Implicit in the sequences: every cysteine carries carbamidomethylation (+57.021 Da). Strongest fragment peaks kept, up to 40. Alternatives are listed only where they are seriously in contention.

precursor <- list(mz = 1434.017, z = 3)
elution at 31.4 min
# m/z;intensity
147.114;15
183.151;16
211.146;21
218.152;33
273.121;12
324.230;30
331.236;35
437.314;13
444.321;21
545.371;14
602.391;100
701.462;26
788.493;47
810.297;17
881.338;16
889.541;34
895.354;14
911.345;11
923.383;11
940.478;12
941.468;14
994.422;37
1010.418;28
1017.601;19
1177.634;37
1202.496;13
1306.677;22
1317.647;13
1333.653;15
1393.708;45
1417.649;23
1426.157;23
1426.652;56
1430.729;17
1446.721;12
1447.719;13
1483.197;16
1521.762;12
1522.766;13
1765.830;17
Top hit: AIASCTCM(ox)VPLLLPLSTEN(deam)GEEEDEQSECQTSVGTLLAK picked at isotope +2
Assignment confidence: 65%
Other contenders: AIASCTCM(ox)VPLLLPLSTENGEEEDEQSECQTSVGTLLAK picked at isotope +3 - 25%; something unlisted - 10%
Fragment ions, taking the likeliest candidate:
m/z 602.391: y6
m/z 1426.652: y26++
m/z 788.493: y8
m/z 1393.708: y13
m/z 1177.634: y11
m/z 331.236: y3
m/z 889.541: y9
m/z 218.152: y2
m/z 324.230: internal-PLL
m/z 1010.418: b9
m/z 701.462: y7
m/z 1417.649: y26-H2O++
m/z 1306.677: y12
m/z 211.146: internal-PL
m/z 444.321: y4
m/z 1017.601: y10
m/z 1765.830: y16
m/z 1483.197: y27++
m/z 183.151: internal-PL-CO
m/z 147.114: y1
m/z 545.371: y5
m/z 1522.766: y14 isotope
m/z 437.314: internal-PLLL
m/z 1447.719: b13 isotope
m/z 1446.721: b13
m/z 1521.762: y14
m/z 911.345: b8

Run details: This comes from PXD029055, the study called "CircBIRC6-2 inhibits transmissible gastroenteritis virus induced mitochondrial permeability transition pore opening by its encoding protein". Organism of origin: Sus scrofa domesticus. Sample details: strain: IPEC-J2; material: cells; genotype: overexpression of Flag-BIRC6-236aa; treatment: TGEV infection; dose: 1 MOI; time: 12 h after infection. The protease used was trypsin. Fragment spectra were generated by HCD and measured on Orbitrap Fusion Lumos.